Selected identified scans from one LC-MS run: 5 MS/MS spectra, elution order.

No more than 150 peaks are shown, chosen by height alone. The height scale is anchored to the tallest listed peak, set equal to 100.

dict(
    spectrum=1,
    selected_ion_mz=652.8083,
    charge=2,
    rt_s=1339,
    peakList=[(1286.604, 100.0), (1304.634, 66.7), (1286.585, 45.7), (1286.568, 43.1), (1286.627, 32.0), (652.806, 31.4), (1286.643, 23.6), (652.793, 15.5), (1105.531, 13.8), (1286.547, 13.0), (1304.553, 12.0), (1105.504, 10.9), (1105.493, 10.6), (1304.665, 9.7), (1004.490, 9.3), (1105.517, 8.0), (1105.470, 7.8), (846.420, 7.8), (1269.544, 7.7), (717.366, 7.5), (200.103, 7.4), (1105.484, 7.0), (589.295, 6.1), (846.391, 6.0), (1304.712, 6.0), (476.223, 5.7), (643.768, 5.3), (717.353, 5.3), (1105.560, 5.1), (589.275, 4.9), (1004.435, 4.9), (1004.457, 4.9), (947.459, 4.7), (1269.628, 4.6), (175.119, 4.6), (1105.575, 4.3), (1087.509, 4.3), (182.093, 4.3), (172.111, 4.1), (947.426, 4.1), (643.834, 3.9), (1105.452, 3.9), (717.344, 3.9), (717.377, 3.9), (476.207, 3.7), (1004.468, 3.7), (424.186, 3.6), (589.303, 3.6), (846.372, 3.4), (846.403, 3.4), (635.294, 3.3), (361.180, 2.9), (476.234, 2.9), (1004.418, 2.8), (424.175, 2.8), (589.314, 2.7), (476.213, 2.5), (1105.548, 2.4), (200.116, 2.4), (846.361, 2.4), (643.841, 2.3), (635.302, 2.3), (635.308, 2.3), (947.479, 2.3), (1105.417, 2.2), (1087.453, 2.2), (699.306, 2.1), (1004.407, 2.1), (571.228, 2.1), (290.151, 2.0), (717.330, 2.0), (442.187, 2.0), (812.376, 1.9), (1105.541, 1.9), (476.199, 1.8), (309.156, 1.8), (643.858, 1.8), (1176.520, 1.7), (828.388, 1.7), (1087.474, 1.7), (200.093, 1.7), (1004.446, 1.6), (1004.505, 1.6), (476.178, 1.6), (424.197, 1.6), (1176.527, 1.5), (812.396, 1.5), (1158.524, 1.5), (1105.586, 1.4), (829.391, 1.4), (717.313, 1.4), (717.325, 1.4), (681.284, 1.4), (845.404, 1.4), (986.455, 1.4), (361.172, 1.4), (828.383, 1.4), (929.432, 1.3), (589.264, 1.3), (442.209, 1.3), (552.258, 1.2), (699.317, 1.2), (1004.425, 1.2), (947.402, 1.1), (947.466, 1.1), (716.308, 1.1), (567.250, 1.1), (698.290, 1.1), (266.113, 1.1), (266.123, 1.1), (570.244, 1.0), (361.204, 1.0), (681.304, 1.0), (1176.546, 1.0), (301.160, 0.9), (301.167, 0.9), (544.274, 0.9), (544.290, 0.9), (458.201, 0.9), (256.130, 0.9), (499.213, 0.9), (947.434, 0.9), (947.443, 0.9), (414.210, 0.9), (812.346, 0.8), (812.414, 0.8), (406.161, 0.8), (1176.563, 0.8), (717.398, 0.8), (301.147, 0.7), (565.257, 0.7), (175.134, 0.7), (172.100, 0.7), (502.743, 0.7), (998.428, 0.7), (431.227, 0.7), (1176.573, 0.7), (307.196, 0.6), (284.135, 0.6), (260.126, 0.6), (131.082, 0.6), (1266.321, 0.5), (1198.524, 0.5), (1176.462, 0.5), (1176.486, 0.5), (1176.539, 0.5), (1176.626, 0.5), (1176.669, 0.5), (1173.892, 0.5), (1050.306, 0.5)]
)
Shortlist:
1. QATGTEQLDADR, 90%
Elemental formula: C51H85N17O23
Cleavages seen: 11 of 11
Peak identities:
172.111: a2
175.119: y1
182.093: b2-H2O
200.103: b2
290.151: y2
301.147: b3
361.180: y3
442.187: b5-NH3
458.201: y4-H2O
476.207: y4
502.743: y9(2+)
570.244: b6-H2O
571.228: b6-NH3
589.295: y5
652.806: precursor(2+)
699.306: b7-NH3
716.308: b7
717.353: y6
812.376: b8-NH3
828.383: y7-H2O
829.391: y7-H2O iso1
846.391: y7
929.432: y8-H2O
947.459: y8
986.455: y9-H2O
998.428: b10-NH3
1004.468: y9
1087.509: y10-H2O
1105.517: y10
1158.524: y11-H2O
1176.527: y11

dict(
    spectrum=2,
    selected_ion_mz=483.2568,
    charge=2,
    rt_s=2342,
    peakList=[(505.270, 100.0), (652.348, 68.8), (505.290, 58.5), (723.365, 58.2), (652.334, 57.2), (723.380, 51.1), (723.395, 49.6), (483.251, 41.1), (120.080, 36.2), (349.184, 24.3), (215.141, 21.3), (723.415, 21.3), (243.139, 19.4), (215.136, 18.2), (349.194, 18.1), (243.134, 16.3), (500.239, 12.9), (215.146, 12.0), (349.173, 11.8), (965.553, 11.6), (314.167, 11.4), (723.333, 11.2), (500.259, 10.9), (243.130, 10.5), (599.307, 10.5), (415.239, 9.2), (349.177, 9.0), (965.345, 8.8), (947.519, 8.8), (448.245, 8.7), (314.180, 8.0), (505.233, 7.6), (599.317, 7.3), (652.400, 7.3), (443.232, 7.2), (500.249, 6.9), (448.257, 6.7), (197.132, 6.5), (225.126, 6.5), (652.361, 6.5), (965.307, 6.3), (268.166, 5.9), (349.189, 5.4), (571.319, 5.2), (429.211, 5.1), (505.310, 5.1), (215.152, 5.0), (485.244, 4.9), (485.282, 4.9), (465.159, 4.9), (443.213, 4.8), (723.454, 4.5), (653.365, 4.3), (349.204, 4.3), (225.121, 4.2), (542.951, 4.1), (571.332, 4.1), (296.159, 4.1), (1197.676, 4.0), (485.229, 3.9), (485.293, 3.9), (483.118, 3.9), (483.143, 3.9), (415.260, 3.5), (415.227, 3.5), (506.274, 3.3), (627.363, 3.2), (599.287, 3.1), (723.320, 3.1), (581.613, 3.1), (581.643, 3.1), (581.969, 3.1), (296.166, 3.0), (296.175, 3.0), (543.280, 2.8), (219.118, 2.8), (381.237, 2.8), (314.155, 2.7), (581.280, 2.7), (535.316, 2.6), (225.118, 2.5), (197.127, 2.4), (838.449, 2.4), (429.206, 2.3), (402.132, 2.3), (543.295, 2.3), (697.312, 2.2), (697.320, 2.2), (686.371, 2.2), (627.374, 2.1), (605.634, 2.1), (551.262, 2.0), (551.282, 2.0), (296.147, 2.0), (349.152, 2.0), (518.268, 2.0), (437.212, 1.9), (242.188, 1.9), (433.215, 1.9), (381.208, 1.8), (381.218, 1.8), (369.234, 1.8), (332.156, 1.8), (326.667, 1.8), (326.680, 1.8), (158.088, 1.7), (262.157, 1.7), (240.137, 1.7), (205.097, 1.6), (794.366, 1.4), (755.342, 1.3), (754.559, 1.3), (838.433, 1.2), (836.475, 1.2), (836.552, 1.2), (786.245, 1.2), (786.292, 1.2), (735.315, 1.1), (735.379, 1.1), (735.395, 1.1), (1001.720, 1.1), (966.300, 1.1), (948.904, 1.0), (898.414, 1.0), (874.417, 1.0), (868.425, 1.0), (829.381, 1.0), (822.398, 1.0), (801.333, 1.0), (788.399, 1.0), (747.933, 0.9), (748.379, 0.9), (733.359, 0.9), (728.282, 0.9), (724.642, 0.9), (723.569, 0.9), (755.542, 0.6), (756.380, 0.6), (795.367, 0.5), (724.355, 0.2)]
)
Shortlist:
1. ELAFGVSSR, 99%
Elemental formula: C42H68N12O14
Cleavages seen: 6 of 8
Peak identities:
120.080: immonium F
215.141: a2
225.121: b2-H2O
243.134: b2
296.159: b3-H2O
314.167: b3
326.680: y6(2+)
332.156: y3-NH3
349.184: y3
443.232: b4-H2O
448.257: y4
500.249: b5-H2O
505.270: y5
506.274: y5 iso1
518.268: b5
599.317: b6-H2O
652.348: y6
723.380: y7
836.475: y8

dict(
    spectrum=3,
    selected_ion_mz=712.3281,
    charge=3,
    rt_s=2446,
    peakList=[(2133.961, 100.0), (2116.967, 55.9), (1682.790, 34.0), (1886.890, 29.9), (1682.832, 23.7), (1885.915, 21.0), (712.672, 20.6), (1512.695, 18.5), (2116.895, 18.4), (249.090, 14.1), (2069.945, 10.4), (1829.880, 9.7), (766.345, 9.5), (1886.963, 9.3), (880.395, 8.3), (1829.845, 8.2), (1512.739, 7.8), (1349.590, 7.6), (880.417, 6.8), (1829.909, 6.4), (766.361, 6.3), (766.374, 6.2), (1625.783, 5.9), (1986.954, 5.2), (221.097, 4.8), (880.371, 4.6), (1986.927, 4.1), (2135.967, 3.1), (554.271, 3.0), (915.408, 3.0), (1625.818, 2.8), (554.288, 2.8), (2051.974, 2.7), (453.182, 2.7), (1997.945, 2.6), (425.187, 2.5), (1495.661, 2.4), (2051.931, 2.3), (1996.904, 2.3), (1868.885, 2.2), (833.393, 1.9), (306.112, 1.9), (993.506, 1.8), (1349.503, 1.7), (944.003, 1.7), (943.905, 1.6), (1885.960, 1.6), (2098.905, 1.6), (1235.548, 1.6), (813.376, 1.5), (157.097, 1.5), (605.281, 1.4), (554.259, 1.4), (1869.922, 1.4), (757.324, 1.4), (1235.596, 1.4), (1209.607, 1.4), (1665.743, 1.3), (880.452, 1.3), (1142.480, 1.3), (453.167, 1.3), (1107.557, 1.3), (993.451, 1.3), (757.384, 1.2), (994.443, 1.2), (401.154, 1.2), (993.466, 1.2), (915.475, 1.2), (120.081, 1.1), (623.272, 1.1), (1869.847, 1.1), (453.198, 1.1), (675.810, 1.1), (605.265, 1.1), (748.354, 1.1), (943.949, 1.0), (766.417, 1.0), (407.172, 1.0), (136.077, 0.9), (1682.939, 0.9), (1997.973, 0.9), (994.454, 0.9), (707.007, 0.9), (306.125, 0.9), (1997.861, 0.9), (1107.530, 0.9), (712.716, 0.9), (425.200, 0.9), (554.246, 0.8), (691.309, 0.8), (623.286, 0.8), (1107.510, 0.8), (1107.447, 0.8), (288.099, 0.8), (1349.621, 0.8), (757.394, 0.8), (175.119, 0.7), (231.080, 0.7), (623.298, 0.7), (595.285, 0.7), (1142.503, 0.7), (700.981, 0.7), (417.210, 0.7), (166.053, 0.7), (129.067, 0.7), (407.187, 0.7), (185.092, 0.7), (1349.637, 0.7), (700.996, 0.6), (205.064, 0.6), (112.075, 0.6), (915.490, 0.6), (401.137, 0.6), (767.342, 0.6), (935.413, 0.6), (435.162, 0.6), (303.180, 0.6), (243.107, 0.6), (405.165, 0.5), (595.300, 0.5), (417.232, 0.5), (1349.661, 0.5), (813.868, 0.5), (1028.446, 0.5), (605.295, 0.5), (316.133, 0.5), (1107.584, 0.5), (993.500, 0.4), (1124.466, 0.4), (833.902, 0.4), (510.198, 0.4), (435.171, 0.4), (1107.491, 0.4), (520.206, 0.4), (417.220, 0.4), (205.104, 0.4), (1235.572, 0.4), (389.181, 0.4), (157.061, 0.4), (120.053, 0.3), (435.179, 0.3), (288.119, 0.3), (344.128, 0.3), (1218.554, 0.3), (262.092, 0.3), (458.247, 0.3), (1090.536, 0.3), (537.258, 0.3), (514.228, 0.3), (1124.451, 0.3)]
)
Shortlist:
1. M[Oxidation]TGFGLYNQNINPDHNQR, 99%
Elemental formula: C90H135N29O30S
Cleavages seen: 15 of 17
Peak identities:
120.081: immonium F
136.077: immonium Y
175.119: y1
185.092: b2-CH4SO
221.097: a2
231.080: b2-H2O
249.090: b2
288.099: b3-H2O
303.180: y2
306.112: b3
389.181: b4-CH4SO
417.220: y3
425.187: a4
435.171: b4-H2O
453.182: b4
510.198: b5
537.258: y4-NH3
554.271: y4
605.281: b6-H2O
623.286: b6
748.354: y6-H2O
766.361: y6
833.393: y14-NH3(2+)
833.902: y14-NH3(2+) iso1
880.395: y7
943.949: y16(2+)
993.500: y8
1028.446: b9
1107.530: y9
1124.466: b10-H2O
1142.480: b10
1218.554: y10-NH3
1235.596: y10
1349.637: y11
1495.661: y12-NH3
1512.695: y12
1625.783: y13
1682.790: y14
1829.880: y15
1868.885: y16-H2O
1869.847: y16-NH3
1886.890: y16

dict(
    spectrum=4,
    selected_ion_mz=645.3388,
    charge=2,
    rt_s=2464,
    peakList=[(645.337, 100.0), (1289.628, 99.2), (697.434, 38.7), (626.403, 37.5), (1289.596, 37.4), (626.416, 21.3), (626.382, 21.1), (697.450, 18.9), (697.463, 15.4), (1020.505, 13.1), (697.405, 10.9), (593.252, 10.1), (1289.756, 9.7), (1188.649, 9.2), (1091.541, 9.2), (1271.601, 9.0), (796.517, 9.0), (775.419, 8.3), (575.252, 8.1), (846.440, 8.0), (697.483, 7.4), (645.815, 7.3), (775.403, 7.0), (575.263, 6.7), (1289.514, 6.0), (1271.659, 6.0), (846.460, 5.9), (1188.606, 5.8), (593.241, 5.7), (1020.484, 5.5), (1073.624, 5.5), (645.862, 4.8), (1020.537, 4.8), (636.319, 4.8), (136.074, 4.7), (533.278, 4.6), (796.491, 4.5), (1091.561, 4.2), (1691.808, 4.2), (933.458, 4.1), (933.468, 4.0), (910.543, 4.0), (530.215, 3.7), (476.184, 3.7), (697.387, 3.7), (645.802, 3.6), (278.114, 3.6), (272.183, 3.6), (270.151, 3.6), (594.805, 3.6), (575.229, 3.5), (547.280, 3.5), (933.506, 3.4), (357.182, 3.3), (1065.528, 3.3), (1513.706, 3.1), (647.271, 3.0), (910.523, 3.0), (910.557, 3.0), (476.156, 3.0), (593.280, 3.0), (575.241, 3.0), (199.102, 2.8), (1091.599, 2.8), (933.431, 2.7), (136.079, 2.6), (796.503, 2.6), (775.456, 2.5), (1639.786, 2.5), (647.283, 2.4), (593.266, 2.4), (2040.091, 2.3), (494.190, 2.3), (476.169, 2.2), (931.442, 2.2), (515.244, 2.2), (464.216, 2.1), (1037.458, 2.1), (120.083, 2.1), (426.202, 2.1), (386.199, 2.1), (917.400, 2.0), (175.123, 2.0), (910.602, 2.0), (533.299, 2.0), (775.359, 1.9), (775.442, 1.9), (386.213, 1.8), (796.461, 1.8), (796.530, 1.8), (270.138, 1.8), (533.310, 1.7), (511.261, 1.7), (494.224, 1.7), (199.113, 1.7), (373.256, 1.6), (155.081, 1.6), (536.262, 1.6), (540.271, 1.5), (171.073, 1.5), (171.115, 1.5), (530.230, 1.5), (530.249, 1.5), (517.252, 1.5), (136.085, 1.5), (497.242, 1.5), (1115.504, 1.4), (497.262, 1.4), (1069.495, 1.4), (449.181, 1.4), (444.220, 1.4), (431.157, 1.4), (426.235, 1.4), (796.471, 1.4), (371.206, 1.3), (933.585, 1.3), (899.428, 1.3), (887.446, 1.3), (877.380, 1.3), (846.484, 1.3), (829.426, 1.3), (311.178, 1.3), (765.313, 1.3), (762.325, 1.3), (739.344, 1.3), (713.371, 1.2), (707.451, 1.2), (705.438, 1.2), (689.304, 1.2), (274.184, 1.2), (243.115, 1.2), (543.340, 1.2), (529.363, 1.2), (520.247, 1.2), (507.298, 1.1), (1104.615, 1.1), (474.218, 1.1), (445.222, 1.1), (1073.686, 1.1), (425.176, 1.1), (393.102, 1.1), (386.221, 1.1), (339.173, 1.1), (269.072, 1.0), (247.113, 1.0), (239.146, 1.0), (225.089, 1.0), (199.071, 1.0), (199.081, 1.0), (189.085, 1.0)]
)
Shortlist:
1. ESYNVAPGVVVR, 90%
Elemental formula: C57H92N16O18
Cleavages seen: 7 of 11
Peak identities:
136.074: immonium Y
189.085: a2
199.071: b2-H2O
274.184: y2
373.256: y3
476.184: b4-H2O
494.190: b4
575.241: b5-H2O
593.252: b5
626.403: y6
647.271: b6-NH3
697.434: y7
796.503: y8
899.428: b9-H2O
910.543: y9
1073.624: y10

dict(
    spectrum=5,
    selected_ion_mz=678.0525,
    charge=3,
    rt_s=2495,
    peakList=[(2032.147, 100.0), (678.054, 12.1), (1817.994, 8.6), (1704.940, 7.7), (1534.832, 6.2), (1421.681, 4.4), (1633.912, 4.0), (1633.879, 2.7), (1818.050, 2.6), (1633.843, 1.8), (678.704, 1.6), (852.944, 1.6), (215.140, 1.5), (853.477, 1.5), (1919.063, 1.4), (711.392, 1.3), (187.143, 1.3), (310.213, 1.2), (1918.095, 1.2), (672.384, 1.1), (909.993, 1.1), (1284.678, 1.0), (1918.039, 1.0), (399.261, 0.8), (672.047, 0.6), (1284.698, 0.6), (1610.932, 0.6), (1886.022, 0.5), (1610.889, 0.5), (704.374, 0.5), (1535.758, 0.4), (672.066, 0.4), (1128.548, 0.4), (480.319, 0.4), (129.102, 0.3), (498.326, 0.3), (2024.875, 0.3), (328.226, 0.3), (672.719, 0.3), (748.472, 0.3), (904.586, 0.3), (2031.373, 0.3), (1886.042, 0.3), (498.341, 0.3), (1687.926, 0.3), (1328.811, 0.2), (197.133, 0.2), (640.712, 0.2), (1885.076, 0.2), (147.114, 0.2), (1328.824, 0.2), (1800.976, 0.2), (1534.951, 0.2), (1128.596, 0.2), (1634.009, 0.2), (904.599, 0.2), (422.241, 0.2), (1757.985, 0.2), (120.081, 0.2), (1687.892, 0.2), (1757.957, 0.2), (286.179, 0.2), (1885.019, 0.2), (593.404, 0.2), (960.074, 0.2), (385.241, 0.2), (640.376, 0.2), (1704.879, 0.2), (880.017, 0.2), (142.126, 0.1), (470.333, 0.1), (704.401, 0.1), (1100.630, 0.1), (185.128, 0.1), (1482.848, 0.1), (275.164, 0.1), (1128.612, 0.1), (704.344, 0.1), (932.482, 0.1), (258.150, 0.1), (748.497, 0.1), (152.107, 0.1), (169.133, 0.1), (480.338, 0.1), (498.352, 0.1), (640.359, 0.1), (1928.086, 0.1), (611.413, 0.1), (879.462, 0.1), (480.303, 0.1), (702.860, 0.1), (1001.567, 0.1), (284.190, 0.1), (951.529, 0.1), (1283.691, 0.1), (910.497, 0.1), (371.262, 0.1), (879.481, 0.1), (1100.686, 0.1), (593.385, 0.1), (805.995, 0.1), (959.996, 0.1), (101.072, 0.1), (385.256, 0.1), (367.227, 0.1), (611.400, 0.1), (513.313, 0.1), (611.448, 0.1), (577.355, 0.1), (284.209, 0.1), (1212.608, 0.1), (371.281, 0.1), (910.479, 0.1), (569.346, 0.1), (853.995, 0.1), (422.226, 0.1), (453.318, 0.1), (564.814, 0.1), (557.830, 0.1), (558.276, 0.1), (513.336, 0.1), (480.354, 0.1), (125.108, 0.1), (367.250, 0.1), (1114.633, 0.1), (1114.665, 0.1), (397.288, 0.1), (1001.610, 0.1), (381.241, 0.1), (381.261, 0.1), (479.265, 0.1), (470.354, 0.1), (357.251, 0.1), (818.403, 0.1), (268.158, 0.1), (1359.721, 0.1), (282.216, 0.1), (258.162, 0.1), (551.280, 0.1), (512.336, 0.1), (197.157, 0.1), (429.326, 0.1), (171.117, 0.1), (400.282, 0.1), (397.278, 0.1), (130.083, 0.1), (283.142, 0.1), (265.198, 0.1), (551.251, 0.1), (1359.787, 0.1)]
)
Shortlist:
1. LTIAVLHRPVNNPGQFQK, 90%
Elemental formula: C92H150N28O24
Cleavages seen: 16 of 17
Peak identities:
101.072: immonium Q
120.081: immonium F
129.102: y1-H2O
147.114: y1
187.143: a2
215.140: b2
258.150: y2-NH3
283.142: internal PGQ
286.179: internal TIA
310.213: b3-H2O
328.226: b3
397.278: internal IAVL
399.261: b4
422.241: y3
470.333: a5
480.319: b5-H2O
498.326: b5
593.404: b6-H2O
611.413: b6
640.359: y17(3+)
672.047: precursor-H2O(3+)
672.384: precursor-NH3(3+)
672.719: precursor-NH3(3+) iso1
678.054: precursor(3+)
702.860: y12-NH3(2+)
704.374: y6
748.472: b7
818.403: y7
879.481: b16(2+)
904.586: b8
951.529: y17-NH3(2+)
1001.610: b9
1100.686: b10
1128.596: y10
1284.678: y11
1482.848: b14
1534.832: y13
1610.932: b15
1633.879: y14
1687.892: y15-NH3
1704.940: y15
1757.985: b16
1800.976: y16-NH3
1817.994: y16
1886.042: b17
1919.063: y17
2032.147: precursor

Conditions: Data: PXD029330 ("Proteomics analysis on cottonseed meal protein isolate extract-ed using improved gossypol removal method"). The specimen is from Gossypium hirsutum. The study developed an alkaline extraction with an acidified ethanol gossypol-removal step to make a cottonseed meal protein isolate fit for human food. Label-free shotgun proteomics compared the isolate before and after gossypol removal, with three biological replicates each. Digestibility fractions from an in vitro pepsin and trypsin/chymotrypsin assay were also profiled. Sample details: material: cottonseed meal protein isolate; treatment: gossypol removal (phosphoric acid in ethanol). For digestion, trypsin was used. Data were collected on TripleTOF 6600.